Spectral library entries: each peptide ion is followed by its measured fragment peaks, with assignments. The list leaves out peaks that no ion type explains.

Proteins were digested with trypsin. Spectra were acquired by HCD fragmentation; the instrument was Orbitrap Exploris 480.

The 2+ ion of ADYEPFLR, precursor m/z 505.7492
102.055 [12] "Imm-E"
120.081 [41] "Imm-F"
136.076 [100] "Imm-Y"
159.076 [23] "a_2"
175.119 [39] "y_1"
187.071 [23] "b_2"
532.324 [78] "y_4"
661.363 [17] "y_5"
824.439 [30] "y_6"
939.468 [11] "y_7"
Estimated probability: 98%

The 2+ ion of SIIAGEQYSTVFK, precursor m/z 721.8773
129.102 [10] "y_1-H2O"
147.113 [12] "y_1"
173.128 [90] "a_2"
201.123 [100] "b_2"
242.149 [8] "internal-IAG"
258.109 [7] "internal-AGE"
294.179 [15] "y_2"
298.211 [6] "internal-IIA"
314.207 [49] "b_3"
367.234 [5] "b_4-H2O"
371.189 [6] "internal-IAGE"
385.243 [14] "b_4"
393.250 [5] "y_3"
494.295 [8] "y_4"
581.333 [14] "y_5"
744.392 [19] "y_6"
855.421 [8] "y_7-NH3"
872.444 [23] "y_7"
1001.490 [14] "y_8"
1058.512 [85] "y_9"
1129.552 [86] "y_10"
1242.634 [33] "y_11"
Estimated probability: 99%

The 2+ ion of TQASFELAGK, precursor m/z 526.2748
101.071 [17] "Imm-Q"
102.055 [17] "Imm-E"
120.081 [32] "Imm-F"
129.102 [50] "y_1-H2O"
130.086 [8] "y_1-NH3"
147.113 [19] "y_1"
186.124 [7] "y_2-H2O"
204.134 [14] "y_2"
212.102 [8] "b_2-H2O"
230.113 [58] "b_2"
275.171 [15] "y_3"
301.151 [12] "b_3"
388.255 [11] "y_4"
466.745 [8] "y_9-H2O(2+)"
517.294 [7] "y_5"
664.368 [11] "y_6"
751.398 [32] "y_7"
822.435 [100] "y_8"
933.467 [13] "y_9-NH3"
Estimated probability: 99%